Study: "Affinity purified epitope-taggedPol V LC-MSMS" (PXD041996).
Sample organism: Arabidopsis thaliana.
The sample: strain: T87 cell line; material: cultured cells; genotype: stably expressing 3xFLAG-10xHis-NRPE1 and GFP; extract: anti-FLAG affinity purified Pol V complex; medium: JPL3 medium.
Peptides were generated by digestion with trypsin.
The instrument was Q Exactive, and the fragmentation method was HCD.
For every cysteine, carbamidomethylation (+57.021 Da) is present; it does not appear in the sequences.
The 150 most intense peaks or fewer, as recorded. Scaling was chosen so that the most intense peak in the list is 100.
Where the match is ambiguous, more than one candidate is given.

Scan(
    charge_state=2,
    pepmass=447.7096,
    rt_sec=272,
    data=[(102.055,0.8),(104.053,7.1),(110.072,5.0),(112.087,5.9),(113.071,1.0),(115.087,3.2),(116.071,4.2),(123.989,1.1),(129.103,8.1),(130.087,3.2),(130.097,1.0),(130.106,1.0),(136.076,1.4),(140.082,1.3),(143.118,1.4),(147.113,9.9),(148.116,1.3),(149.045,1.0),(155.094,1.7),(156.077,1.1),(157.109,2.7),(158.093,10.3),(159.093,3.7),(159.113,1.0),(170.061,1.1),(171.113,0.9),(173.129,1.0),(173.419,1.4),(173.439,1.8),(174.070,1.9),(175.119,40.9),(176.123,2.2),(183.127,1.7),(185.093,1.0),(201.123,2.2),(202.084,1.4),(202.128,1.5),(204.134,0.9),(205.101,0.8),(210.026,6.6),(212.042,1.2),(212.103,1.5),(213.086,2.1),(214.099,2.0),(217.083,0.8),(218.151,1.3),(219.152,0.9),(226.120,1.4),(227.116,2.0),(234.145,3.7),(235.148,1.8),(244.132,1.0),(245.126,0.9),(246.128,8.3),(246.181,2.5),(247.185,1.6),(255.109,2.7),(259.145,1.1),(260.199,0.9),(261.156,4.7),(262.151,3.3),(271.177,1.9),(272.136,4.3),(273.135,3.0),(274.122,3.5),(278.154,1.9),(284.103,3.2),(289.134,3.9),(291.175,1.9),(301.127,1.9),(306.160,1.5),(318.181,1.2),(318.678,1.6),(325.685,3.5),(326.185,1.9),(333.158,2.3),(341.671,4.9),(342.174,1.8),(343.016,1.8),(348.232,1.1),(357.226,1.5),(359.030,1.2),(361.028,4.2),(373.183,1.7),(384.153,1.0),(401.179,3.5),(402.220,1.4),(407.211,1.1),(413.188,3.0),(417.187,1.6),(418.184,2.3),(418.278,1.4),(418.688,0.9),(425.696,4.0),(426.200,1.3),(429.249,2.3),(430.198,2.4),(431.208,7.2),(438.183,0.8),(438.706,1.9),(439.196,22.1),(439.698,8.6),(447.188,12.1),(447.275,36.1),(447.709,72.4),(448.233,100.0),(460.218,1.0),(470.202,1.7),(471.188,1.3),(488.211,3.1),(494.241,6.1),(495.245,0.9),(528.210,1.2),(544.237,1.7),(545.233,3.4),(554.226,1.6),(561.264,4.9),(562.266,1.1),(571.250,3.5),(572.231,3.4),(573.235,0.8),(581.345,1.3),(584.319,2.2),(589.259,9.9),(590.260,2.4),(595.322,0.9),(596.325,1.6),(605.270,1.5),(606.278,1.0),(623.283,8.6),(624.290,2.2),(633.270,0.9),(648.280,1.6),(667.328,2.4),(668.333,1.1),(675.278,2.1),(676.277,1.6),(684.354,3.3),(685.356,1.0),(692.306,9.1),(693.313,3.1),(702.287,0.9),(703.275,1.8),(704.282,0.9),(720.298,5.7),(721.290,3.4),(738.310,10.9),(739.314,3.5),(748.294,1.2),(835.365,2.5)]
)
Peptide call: RDESTMR (very high, 99%)
Modified residues: none
Formula: C33H59N13O14S
Calculated mass: 893.4025 Da
Explained intensity: 44%
Bonds covered: 6 of 6
Observed mass: 893.405 Da
Residues the ladder does not order: none
Peak annotations: 447.709 [p++], 175.119 [y1], 439.196 [p-NH3++], 738.310 [y6], 158.093 [y1-NH3], 589.259 [b5], 692.306 [a6], 623.283 [y5], 439.698 [p-NH3++ isotope], 104.053 [Imm-M], 494.241 [y4], 112.087 [Imm-R-NH3], 720.298 [b6], 561.264 [a5], 272.136 [b2], 289.134 [y2-NH3], 571.250 [b5-H2O], 739.314 [y6 isotope], 401.179 [b3], 572.231 [b5-NH3], 721.290 [y6-NH3], 693.313 [a6 isotope], 488.211 [b4], 157.109 [y1-H2O], 255.109 [b2-NH3], 590.260 [b5 isotope], 624.290 [y5 isotope], 176.123 [y1 isotope], 438.706 [p-H2O++], 703.275 [b6-NH3], 470.202 [b4-H2O], 373.183 [a3], 306.160 [y2], 605.270 [y5-H2O], 471.188 [b4-NH3], 407.211 [y3], 562.266 [a5 isotope], 384.153 [b3-NH3], 606.278 [y5-H2O isotope], 460.218 [a4], 704.282 [b6-NH3 isotope], 702.287 [b6-H2O], 495.245 [y4 isotope], 102.055 [Imm-E], 217.083 [int(ES)], 573.235 [b5-NH3 isotope]